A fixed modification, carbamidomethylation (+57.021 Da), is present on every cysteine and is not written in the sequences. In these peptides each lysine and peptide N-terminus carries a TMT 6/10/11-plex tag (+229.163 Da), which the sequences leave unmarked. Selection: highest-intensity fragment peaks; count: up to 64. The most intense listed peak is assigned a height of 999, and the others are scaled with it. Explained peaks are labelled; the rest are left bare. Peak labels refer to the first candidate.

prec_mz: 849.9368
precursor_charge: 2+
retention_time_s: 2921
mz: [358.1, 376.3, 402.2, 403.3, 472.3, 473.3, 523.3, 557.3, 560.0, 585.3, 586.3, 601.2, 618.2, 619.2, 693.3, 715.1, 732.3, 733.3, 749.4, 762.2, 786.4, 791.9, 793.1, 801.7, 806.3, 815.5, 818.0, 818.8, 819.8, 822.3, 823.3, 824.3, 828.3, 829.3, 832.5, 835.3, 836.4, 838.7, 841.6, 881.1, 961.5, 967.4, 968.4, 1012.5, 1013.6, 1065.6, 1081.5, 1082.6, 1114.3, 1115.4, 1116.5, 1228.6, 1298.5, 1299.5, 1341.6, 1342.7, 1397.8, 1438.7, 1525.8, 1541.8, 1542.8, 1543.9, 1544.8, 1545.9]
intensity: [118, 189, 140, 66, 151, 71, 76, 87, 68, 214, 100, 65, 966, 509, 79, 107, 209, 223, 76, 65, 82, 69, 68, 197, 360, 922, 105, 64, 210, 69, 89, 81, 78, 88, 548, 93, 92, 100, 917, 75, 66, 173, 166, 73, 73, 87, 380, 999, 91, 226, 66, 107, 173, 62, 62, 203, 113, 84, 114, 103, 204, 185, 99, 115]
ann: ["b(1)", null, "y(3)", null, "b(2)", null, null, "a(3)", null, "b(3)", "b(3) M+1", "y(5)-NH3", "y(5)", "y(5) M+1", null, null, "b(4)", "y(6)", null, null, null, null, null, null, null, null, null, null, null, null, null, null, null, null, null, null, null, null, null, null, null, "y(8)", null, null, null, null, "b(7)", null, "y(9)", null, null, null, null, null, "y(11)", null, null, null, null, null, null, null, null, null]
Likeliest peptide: QNLFSFDSEVQR
Confidence in the match: 0.99
PTMs: only the fixed ones | Theoretical neutral mass: 1697.8576 Da | Precursor error: +0.9 ppm | Explained intensity: 29% | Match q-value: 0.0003 | From protein: Dedicator of cytokinesis protein 11 (DOCK11, Q5JSL3) | Taxon: Homo sapiens

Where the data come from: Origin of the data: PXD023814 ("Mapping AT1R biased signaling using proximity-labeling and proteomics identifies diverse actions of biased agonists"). The sample was obtained from Homo sapiens. Conditions of this sample: material: cells (streptavidin-enriched proximity-labeled proteins); genotype: doxycycline-inducible AT1R-APEX overexpression; extract: biotin-streptavidin enrichment; method: TMT multiplexed labeling, Orbitrap. Peptides were generated by digestion with trypsin. Note that fragmentation was by CID. Fragment m/z values are accurate only to about 0.5.